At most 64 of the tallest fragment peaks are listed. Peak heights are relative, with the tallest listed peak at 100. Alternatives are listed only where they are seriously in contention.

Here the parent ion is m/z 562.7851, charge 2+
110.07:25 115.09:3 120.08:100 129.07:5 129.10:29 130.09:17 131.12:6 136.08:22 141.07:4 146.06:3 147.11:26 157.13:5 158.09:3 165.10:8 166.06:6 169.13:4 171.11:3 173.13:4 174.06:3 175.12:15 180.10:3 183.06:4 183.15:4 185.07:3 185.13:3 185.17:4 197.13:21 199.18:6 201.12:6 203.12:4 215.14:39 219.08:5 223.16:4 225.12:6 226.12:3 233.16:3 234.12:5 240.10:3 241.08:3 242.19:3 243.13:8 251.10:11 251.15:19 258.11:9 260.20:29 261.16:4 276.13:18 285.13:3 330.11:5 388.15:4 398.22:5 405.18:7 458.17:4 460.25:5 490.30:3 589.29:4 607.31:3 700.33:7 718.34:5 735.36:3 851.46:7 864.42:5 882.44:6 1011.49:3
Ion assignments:
120.08 F immonium
129.10 y(1)-H2O+
130.09 y(1)-NH3+
147.11 y(1)+
215.14 a(2)+
225.12 b(2)-H2O+
233.16 internal LF-CO
240.10 internal QE-H2O
242.19 y(2)-H2O+
243.13 b(2)+
258.11 internal QE
260.20 y(2)+
261.16 internal LF
276.13 internal FQ
405.18 internal FQE
460.25 y(3)-H2O+
589.29 y(4)-H2O+
607.31 y(4)+
718.34 y(5)-NH3+
735.36 y(5)+
864.42 y(6)-H2O+
882.44 y(6)+
Ranked matches:
1. ELFQEW(+31.99)LK - 90%
Mods: dioxidation on W6 | Formula: C53H77N11O16 | Explained intensity: 55% | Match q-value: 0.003 | Observed mass: 1123.556 Da | Order taken from the database: E1-L2, E5-W6

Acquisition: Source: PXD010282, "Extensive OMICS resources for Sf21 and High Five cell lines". Organisms in this study: Spodoptera frugiperda and Trichoplusia ni. The sample: strain: Sf21; material: cells; extract: tryptic peptides, high pH reversed-phase prefractionated; method: MaxQuant Andromeda peak list, HCD FTMS. The proteins had been digested by trypsin. Processing: isotope clusters collapsed and converted to charge 1; other peaks left as measured.